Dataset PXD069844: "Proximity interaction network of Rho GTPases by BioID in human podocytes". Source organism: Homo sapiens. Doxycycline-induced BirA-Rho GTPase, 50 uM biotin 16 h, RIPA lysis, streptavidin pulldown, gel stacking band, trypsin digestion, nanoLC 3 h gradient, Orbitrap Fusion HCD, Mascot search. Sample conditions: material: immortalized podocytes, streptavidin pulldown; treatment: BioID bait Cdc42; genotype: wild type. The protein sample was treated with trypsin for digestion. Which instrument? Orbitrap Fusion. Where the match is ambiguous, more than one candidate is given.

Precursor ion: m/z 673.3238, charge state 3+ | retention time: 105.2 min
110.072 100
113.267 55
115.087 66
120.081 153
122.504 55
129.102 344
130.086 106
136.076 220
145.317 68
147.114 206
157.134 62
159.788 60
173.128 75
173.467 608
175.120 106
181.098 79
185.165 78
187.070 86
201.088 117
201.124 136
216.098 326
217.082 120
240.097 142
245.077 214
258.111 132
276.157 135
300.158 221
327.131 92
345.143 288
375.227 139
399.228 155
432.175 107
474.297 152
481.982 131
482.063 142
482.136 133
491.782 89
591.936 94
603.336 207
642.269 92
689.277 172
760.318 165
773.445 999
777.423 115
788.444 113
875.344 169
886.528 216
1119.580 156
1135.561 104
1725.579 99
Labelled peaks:
ion	m/z
y1 +K	147.11
y2 +E	276.16
y3 +V	375.23
y4 +V	474.30
y5 +E	603.34
y7 +VA	773.45
y8 +L	886.53
b2 +SQ	216.10
b3 +E	345.14
b4 +S	432.18
b6 +QE	689.28
b7 +A	760.32
b8 +D	875.34
y1-H2O	129.10
y1-NH3	130.09
b3-H2O	327.13
int AD	187.07
int EA	201.09
int ES	217.08
int QE-H2O	240.10
int DE	245.08
int QE	258.11
int VAE	300.16
int VAEV	399.23
Hits:
- SQESQEADEQLVAEVVEK [99%]
Elemental formula: C83H136N22O36 | Theoretical neutral mass: 2016.9488 Da | Explained intensity: 61% | Source protein: Transforming acidic coiled-coil-containing protein 1 (TACC1, O75410) | Neutral mass: 2016.950 Da